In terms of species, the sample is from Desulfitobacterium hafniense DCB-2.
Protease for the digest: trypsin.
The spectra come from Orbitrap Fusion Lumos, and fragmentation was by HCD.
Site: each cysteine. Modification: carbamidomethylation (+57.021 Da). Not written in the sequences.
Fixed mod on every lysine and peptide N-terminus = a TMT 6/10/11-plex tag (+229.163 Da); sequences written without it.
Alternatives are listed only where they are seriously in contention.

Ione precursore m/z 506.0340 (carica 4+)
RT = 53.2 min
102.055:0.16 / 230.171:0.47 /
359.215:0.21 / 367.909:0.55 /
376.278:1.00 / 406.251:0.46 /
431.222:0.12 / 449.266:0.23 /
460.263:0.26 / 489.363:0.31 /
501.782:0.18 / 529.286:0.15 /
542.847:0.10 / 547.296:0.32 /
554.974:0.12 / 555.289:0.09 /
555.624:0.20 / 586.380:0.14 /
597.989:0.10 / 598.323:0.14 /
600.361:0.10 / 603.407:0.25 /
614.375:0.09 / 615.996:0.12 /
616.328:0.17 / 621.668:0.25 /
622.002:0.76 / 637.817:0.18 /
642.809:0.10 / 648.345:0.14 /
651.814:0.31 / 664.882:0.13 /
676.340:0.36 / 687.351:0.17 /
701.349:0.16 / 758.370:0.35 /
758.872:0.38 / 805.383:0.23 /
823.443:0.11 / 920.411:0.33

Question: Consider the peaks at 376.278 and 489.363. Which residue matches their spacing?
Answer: Peak-to-peak difference 113.085; matches leucine or isoleucine (L/I), residue mass 113.084.

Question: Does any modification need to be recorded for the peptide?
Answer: None to report.

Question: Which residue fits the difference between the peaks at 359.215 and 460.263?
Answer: Measured gap 101.048 versus residue mass 101.048: a match to threonine (T).

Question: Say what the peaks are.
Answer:
Imm-E: 102.055
cleaved tag: 230.171
b1: 359.215
y7+++: 367.909
y1: 376.278
y8+++: 406.251
y9+++: 449.266
b2: 460.263
y2: 489.363
parent-NH3++++: 501.782
b3-H2O: 529.286
y7-NH3++: 542.847
b3: 547.296
y12+++: 554.974
y3-NH3: 586.380
y8-NH3++: 600.361
y3: 603.407
a4: 648.345
b9-NH3++: 651.814
y9-NH3++: 664.882
b4: 676.340
b10-NH3++: 701.349
b11-NH3++: 758.370
b11-NH3++ 13C: 758.872
b5: 805.383
y12-NH3++: 823.443
b6: 920.411

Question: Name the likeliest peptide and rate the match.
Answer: ETSEEDRRSVNIK
Reliability: 0.99

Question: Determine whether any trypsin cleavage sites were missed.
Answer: 2 in total, after R7 and R8.